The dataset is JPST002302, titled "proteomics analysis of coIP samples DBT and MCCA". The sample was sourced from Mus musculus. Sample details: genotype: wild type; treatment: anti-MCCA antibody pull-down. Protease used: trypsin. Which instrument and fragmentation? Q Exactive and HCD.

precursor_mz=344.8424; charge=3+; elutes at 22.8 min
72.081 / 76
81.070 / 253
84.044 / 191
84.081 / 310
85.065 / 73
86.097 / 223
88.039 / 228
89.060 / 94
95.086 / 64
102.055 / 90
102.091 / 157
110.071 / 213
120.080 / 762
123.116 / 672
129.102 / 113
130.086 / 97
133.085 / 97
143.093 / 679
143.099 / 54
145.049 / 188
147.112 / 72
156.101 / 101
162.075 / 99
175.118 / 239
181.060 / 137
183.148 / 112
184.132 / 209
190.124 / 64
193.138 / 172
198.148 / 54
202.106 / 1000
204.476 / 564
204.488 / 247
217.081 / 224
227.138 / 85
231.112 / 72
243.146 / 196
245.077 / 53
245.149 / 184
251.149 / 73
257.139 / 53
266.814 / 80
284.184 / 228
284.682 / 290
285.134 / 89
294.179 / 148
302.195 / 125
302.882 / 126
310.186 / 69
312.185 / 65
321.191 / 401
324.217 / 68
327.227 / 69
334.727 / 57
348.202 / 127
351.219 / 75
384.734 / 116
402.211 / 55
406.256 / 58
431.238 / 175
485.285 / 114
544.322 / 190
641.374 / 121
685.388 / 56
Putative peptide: DEFPLHFK (prob. 99%)
PTMs: none
Molecular formula: C50H69N11O13
Calculated mass: 1031.5076 Da
Explained intensity: 32%
Bonds covered: 6 of 7
Protein's organism: Mus musculus
Peak labels:
147.11 y1
294.18 y2
431.24 y3
544.32 y4
641.37 y5
321.19 y5++
245.08 b2
129.10 y1-H2O
130.09 y1-NH3
88.04 a1
217.08 a2
348.20 internal PLH
84.04 E-H2O immonium
84.08 K-NH3 immonium
86.10 L/I immonium
102.06 E immonium
110.07 H immonium
120.08 F immonium